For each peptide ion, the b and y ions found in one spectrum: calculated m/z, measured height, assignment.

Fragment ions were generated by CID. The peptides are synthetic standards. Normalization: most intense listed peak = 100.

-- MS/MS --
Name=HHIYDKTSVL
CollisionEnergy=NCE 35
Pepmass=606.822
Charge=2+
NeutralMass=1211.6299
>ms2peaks
> pico 231.170 intens. 2 <y2>
> pico 274.176 intens. 1 <y5 2+>
> pico 275.125 intens. 41 <b2>
> pico 318.202 intens. 1 <y3>
> pico 388.209 intens. 12 <b3>
> pico 397.701 intens. 2 <b6 2+>
> pico 413.221 intens. 1 <y7 2+>
> pico 419.250 intens. 1 <y4>
> pico 448.225 intens. 5 <b7 2+>
> pico 469.763 intens. 1 <y8 2+>
> pico 491.741 intens. 9 <b8 2+>
> pico 538.293 intens. 100 <y9 2+>
> pico 541.275 intens. 81 <b9 2+>
> pico 547.345 intens. 11 <y5>
> pico 551.273 intens. 13 <b4>
> pico 662.372 intens. 3 <y6>
> pico 666.299 intens. 18 <b5>
> pico 794.394 intens. 6 <b6>
> pico 825.435 intens. 27 <y7>
> pico 895.442 intens. 2 <b7>
> pico 938.519 intens. 53 <y8>
> pico 982.474 intens. 3 <b8>
> pico 1075.578 intens. 5 <y9>

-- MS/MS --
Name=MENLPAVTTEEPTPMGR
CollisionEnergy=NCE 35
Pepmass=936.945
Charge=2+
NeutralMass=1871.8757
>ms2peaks
> pico 261.090 intens. 1 <b2>
> pico 363.181 intens. 1 <y3>
> pico 375.133 intens. 10 <b3>
> pico 460.234 intens. 19 <y4>
> pico 488.217 intens. 12 <b4>
> pico 509.237 intens. 1 <y9 2+>
> pico 561.281 intens. 1 <y5>
> pico 585.270 intens. 1 <b5>
> pico 609.295 intens. 1 <y11 2+>
> pico 656.307 intens. 2 <b6>
> pico 658.334 intens. 24 <y6>
> pico 693.340 intens. 9 <y13 2+>
> pico 749.882 intens. 3 <y14 2+>
> pico 755.376 intens. 14 <b7>
> pico 787.377 intens. 16 <y7>
> pico 806.904 intens. 4 <y15 2+>
> pico 856.423 intens. 6 <b8>
> pico 871.425 intens. 1 <y16 2+>
> pico 916.419 intens. 8 <y8>
> pico 957.471 intens. 2 <b9>
> pico 1017.467 intens. 15 <y9>
> pico 1086.514 intens. 8 <b10>
> pico 1118.515 intens. 47 <y10>
> pico 1215.556 intens. 14 <b11>
> pico 1217.583 intens. 8 <y11>
> pico 1288.620 intens. 5 <y12>
> pico 1312.609 intens. 1 <b12>
> pico 1385.673 intens. 100 <y13>
> pico 1413.657 intens. 7 <b13>
> pico 1498.757 intens. 2 <y14>
> pico 1612.800 intens. 1 <y15>
> pico 1641.750 intens. 3 <b15>
> pico 1698.771 intens. 1 <b16>

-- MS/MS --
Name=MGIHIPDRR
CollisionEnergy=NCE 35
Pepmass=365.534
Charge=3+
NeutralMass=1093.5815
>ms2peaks
> pico 166.114 intens. 12 <y2 2+>
> pico 175.119 intens. 2 <y1>
> pico 189.069 intens. 2 <b2>
> pico 220.110 intens. 1 <b4 2+>
> pico 223.627 intens. 1 <y3 2+>
> pico 272.154 intens. 4 <y4 2+>
> pico 276.652 intens. 1 <b5 2+>
> pico 302.153 intens. 1 <b3>
> pico 325.178 intens. 1 <b6 2+>
> pico 328.696 intens. 4 <y5 2+>
> pico 331.220 intens. 6 <y2>
> pico 382.692 intens. 1 <b7 2+>
> pico 397.225 intens. 18 <y6 2+>
> pico 439.212 intens. 1 <b4>
> pico 446.247 intens. 1 <y3>
> pico 453.767 intens. 8 <y7 2+>
> pico 460.742 intens. 1 <b8 2+>
> pico 482.278 intens. 100 <y8 2+>
> pico 543.300 intens. 2 <y4>
> pico 552.296 intens. 1 <b5>
> pico 649.349 intens. 1 <b6>
> pico 656.384 intens. 1 <y5>
> pico 764.376 intens. 3 <b7>
> pico 793.443 intens. 1 <y6>

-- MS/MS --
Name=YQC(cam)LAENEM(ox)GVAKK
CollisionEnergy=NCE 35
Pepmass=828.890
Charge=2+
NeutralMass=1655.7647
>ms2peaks
> pico 275.208 intens. 11 <y2>
> pico 292.129 intens. 23 <b2>
> pico 346.245 intens. 18 <y3>
> pico 445.313 intens. 3 <y4>
> pico 452.160 intens. 29 <b3>
> pico 502.335 intens. 14 <y5>
> pico 511.253 intens. 1 <y9 2+>
> pico 546.771 intens. 2 <y10 2+>
> pico 565.244 intens. 9 <b4>
> pico 603.313 intens. 3 <y11 2+>
> pico 636.281 intens. 10 <b5>
> pico 649.370 intens. 26 <y6>
> pico 683.329 intens. 100 <y12 2+>
> pico 747.358 intens. 22 <y13 2+>
> pico 765.324 intens. 33 <b6>
> pico 778.413 intens. 21 <y7>
> pico 879.367 intens. 4 <b7>
> pico 892.456 intens. 49 <y8>
> pico 1008.409 intens. 11 <b8>
> pico 1021.498 intens. 55 <y9>
> pico 1092.535 intens. 89 <y10>
> pico 1155.445 intens. 3 <b9>
> pico 1205.620 intens. 33 <y11>
> pico 1212.466 intens. 2 <b10>
> pico 1311.534 intens. 16 <b11>
> pico 1365.650 intens. 63 <y12>
> pico 1382.572 intens. 13 <b12>
> pico 1493.709 intens. 1 <y13>
> pico 1510.667 intens. 5 <b13>

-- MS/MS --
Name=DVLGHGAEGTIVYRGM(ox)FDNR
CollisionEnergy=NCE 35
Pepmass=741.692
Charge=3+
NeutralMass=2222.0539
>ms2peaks
> pico 215.103 intens. 1 <b2>
> pico 276.132 intens. 1 <y4 2+>
> pico 289.162 intens. 39 <y2>
> pico 290.148 intens. 4 <b6 2+>
> pico 328.187 intens. 1 <b3>
> pico 349.650 intens. 1 <y5 2+>
> pico 378.161 intens. 1 <y6 2+>
> pico 385.208 intens. 3 <b4>
> pico 390.188 intens. 1 <b8 2+>
> pico 404.189 intens. 1 <y3>
> pico 456.211 intens. 1 <y7 2+>
> pico 469.222 intens. 1 <b10 2+>
> pico 522.267 intens. 14 <b5>
> pico 537.743 intens. 1 <y8 2+>
> pico 551.257 intens. 2 <y4>
> pico 575.299 intens. 1 <b12 2+>
> pico 579.289 intens. 7 <b6>
> pico 643.819 intens. 2 <y10 2+>
> pico 650.326 intens. 6 <b7>
> pico 656.830 intens. 1 <b13 2+>
> pico 694.343 intens. 2 <y11 2+>
> pico 698.293 intens. 3 <y5>
> pico 722.854 intens. 9 <y12 2+>
> pico 755.314 intens. 7 <y6>
> pico 763.392 intens. 2 <b15 2+>
> pico 779.368 intens. 5 <b8>
> pico 787.375 intens. 14 <y13 2+>
> pico 822.894 intens. 18 <y14 2+>
> pico 836.390 intens. 2 <b9>
> pico 851.404 intens. 89 <y15 2+>
> pico 911.415 intens. 4 <y7>
> pico 919.934 intens. 27 <y16 2+>
> pico 937.437 intens. 9 <b10>
> pico 948.445 intens. 47 <y17 2+>
> pico 967.957 intens. 100 <b18 2+>
> pico 1004.987 intens. 15 <y18 2+>
> pico 1024.978 intens. 2 <b19 2+>
> pico 1050.521 intens. 2 <b11>
> pico 1054.521 intens. 1 <y19 2+>
> pico 1074.479 intens. 1 <y8>
> pico 1149.590 intens. 1 <b12>
> pico 1173.547 intens. 1 <y9>
> pico 1286.631 intens. 1 <y10>
> pico 1312.653 intens. 1 <b13>
> pico 1444.700 intens. 1 <y12>

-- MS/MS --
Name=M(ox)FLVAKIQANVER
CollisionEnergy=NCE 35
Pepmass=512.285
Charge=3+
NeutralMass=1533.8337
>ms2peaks
> pico 175.119 intens. 6 <y1>
> pico 202.119 intens. 1 <y3 2+>
> pico 259.140 intens. 1 <y4 2+>
> pico 294.659 intens. 2 <y5 2+>
> pico 295.111 intens. 30 <b2>
> pico 304.162 intens. 5 <y2>
> pico 358.688 intens. 2 <y6 2+>
> pico 403.230 intens. 5 <y3>
> pico 408.195 intens. 54 <b3>
> pico 410.243 intens. 9 <b7 2+>
> pico 415.230 intens. 8 <y7 2+>
> pico 474.273 intens. 5 <b8 2+>
> pico 479.277 intens. 16 <y8 2+>
> pico 509.791 intens. 1 <b9 2+>
> pico 517.273 intens. 3 <y4>
> pico 564.330 intens. 100 <y10 2+>
> pico 578.301 intens. 4 <b5>
> pico 588.310 intens. 18 <y5>
> pico 616.347 intens. 3 <b11 2+>
> pico 620.872 intens. 92 <y11 2+>
> pico 680.868 intens. 3 <b12 2+>
> pico 694.406 intens. 20 <y12 2+>
> pico 706.396 intens. 2 <b6>
> pico 716.369 intens. 12 <y6>
> pico 819.480 intens. 2 <b7>
> pico 829.453 intens. 10 <y7>
> pico 947.538 intens. 1 <b8>
> pico 957.548 intens. 1 <y8>
> pico 1018.575 intens. 1 <b9>
> pico 1028.585 intens. 1 <y9>
> pico 1127.653 intens. 1 <y10>
> pico 1231.687 intens. 1 <b11>
> pico 1240.737 intens. 1 <y11>

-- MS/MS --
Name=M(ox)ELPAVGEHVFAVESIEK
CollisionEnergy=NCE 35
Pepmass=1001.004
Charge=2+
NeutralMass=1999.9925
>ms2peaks
> pico 389.239 intens. 2 <y3>
> pico 390.169 intens. 20 <b3>
> pico 476.271 intens. 11 <y4>
> pico 487.222 intens. 1 <b4>
> pico 490.729 intens. 1 <b9 2+>
> pico 511.282 intens. 1 <y9 2+>
> pico 540.263 intens. 2 <b10 2+>
> pico 558.259 intens. 6 <b5>
> pico 579.811 intens. 1 <y10 2+>
> pico 605.314 intens. 11 <y5>
> pico 644.333 intens. 1 <y11 2+>
> pico 657.328 intens. 12 <b6>
> pico 698.850 intens. 1 <b13 2+>
> pico 704.383 intens. 8 <y6>
> pico 714.349 intens. 3 <b7>
> pico 722.378 intens. 2 <y13 2+>
> pico 757.896 intens. 2 <y14 2+>
> pico 763.371 intens. 3 <b14 2+>
> pico 775.420 intens. 13 <y7>
> pico 806.422 intens. 100 <y15 2+>
> pico 806.887 intens. 100 <b15 2+>
> pico 843.392 intens. 4 <b8>
> pico 862.965 intens. 24 <y16 2+>
> pico 863.429 intens. 28 <b16 2+>
> pico 922.488 intens. 23 <y8>
> pico 927.951 intens. 3 <b17 2+>
> pico 980.451 intens. 5 <b9>
> pico 1021.556 intens. 8 <y9>
> pico 1079.519 intens. 10 <b10>
> pico 1158.615 intens. 20 <y10>
> pico 1226.587 intens. 8 <b11>
> pico 1287.658 intens. 6 <y11>
> pico 1297.625 intens. 7 <b12>
> pico 1344.679 intens. 58 <y12>
> pico 1396.693 intens. 10 <b13>
> pico 1443.748 intens. 12 <y13>
> pico 1514.785 intens. 4 <y14>
> pico 1525.736 intens. 6 <b14>
> pico 1611.838 intens. 51 <y15>
> pico 1612.768 intens. 42 <b15>
> pico 1724.922 intens. 1 <y16>
> pico 1725.852 intens. 4 <b16>
> pico 1854.894 intens. 2 <b17>